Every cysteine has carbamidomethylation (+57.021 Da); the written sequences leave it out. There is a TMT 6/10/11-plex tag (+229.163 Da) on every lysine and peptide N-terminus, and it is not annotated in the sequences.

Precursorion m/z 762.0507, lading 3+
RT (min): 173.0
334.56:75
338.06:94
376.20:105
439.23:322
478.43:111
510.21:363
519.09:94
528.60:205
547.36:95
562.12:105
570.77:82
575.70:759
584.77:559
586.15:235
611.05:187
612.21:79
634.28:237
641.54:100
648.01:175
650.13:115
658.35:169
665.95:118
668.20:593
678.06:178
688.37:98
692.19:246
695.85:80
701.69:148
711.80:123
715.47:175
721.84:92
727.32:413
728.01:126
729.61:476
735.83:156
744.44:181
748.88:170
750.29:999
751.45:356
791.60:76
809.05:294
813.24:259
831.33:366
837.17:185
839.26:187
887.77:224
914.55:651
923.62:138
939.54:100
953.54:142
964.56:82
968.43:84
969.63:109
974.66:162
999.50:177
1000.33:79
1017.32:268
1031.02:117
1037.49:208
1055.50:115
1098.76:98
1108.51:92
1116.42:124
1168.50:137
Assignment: FTDVFQ[Deamidated]SIVDAYGTATYR, 98%
Elemental formula: C102[13C]4H155N22[15N]O33
Theoretical neutral mass: 2283.1262 Da
Matched intensity: 46%
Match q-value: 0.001
Organism: Paratrimastix pyriformis
Order taken from the database: F1-V4, S7-I8, D10-A11, Y17-R18
Annotated peaks: 914.55 b15-H2O++, 668.20 y6+, 584.77 b8++, 727.32 b11++, 831.33 y7+, 510.21 y4+, 439.23 y3+, 809.05 b12++, 1017.32 y9+, 813.24 y7-H2O+, 692.19 b4+, 634.28 b9++, 887.77 b14++, 1037.49 b7-H2O+, 611.05 y5+, 839.26 b5+, 923.62 b15++, 1168.50 b8+, 1116.42 y10+, 1055.50 b7+ or b17++, 338.06 y2+, 968.43 b6+, 612.21 y5+ isotope, 334.56 y6++

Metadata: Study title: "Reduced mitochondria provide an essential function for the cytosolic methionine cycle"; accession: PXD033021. Species: Paratrimastix pyriformis. Experimental condition: material: cells; tmt channels: differential centrifugation subcellular fractions (LOPIT). Proteolysis: trypsin. Acquisition details: instrument Orbitrap Fusion, fragmentation CID. Fragments were measured at unit resolution, so match them within 0.5 m/z.